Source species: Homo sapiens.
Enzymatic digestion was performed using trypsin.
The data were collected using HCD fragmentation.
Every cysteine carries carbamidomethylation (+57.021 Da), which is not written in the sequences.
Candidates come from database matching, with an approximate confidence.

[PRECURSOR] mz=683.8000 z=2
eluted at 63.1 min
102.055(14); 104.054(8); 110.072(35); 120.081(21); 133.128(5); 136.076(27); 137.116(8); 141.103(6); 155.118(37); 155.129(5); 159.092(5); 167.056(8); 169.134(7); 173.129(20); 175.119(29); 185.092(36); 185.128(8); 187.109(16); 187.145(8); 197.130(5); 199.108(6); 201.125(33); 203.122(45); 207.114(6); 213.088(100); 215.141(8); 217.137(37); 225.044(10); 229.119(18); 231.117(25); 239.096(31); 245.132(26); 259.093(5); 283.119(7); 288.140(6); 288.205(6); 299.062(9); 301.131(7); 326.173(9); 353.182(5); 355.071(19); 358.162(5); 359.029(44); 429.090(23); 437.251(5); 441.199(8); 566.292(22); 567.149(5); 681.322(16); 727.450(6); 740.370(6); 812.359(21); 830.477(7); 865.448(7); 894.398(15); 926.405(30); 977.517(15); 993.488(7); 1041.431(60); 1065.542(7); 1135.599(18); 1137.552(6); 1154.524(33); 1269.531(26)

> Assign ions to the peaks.
y1 +R at 175.119 | y3 +YV at 437.251 | y4 +E at 566.292 | y5 +D at 681.322 | y6 +M at 812.359 | y7 +N at 926.405 | y8 +D at 1041.431 | y9 +I at 1154.524 | y10 +D at 1269.531 | b2 +PD at 213.088 | b3 +I at 326.173 | b4 +D at 441.199 | a2 at 185.092 | imm. E at 102.055 | imm. M at 104.054 | imm. Y at 136.076

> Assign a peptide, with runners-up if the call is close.
PDIDNMDEYVR 99%

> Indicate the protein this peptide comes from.
Splicing factor 3B subunit 1 (SF3B1, O75533), residues 615 to 625.